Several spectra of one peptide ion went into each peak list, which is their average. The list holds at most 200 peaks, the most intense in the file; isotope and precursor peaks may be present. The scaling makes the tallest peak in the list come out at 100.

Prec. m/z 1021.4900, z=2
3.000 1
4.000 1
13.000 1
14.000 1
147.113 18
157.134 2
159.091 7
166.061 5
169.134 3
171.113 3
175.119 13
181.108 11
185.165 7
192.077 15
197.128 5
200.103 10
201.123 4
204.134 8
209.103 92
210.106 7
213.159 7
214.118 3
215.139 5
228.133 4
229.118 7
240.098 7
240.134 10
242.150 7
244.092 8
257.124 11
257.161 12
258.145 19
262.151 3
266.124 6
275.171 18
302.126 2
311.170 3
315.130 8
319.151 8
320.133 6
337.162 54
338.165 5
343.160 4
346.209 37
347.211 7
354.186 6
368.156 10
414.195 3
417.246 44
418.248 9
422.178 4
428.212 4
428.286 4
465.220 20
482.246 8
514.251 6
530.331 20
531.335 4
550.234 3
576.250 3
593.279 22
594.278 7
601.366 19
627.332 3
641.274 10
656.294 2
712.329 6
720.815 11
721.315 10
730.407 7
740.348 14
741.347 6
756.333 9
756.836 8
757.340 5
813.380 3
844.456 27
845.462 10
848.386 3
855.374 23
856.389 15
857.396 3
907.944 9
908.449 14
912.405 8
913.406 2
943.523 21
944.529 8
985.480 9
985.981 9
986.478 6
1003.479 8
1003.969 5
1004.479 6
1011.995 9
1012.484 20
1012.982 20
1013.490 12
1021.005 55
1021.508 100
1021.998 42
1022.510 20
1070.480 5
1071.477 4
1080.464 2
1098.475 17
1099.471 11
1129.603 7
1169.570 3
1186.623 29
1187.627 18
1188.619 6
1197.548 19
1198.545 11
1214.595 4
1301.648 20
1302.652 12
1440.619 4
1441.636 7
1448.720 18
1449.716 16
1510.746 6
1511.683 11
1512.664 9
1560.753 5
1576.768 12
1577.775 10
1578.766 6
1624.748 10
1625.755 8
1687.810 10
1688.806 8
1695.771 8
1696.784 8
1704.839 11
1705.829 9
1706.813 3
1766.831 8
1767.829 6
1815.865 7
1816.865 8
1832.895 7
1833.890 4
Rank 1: AHQQQFDGWVN(deam)EALAAQK
Chance of being right: 0.90
Alternatives: AHQQQ(deam)FDGWVNEALAAQK 0.05
The doubt is over which residue is modified.
Modifications: deamidation on N11 | Formula: C90H132N26O29 | Monoisotopic mass: 2040.9654 Da | Bonds covered: 16 of 17 | Species: Escherichia coli
Identified fragments for the leading candidate: y1 147.113, imm(W) 159.091, a2 181.108, internal AQ 200.103, b2 209.103, b2 13C 210.106, internal QQ 257.124, y2-H2O 257.161, y2-NH3 258.145, internal HQ 266.124, y2 275.171, b3-H2O 319.151, b3-NH3 320.133, b3 337.162, b3 13C 338.165, y3 346.209, y3 13C 347.211, y4 417.246, y4 13C 418.248, b4 465.220, y5 530.331, y5 13C 531.335, b5-NH3 576.250, b5 593.279, b5 13C 594.278, y6 601.366, y7 730.407, b6 740.348, b6 13C 741.347, b7 855.374, b7 13C 856.389, b7 13C2 857.396, b8 912.405, b8 13C 913.406, precursor-H2O++ 1012.484, precursor-H2O++ 13C 1012.982, precursor-H2O++ 13C2 1013.490, a9 1070.480, a9 13C 1071.477, b9-H2O 1080.464, b9 1098.475, b9 13C 1099.471, b10 1197.548, b10 13C 1198.545, b13 1512.664, y15-H2O 1687.810, y15-H2O 13C 1688.806, y16-H2O 1815.865, y16-H2O 13C 1816.865

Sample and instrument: Source organism: Escherichia coli. Fragmented using HCD.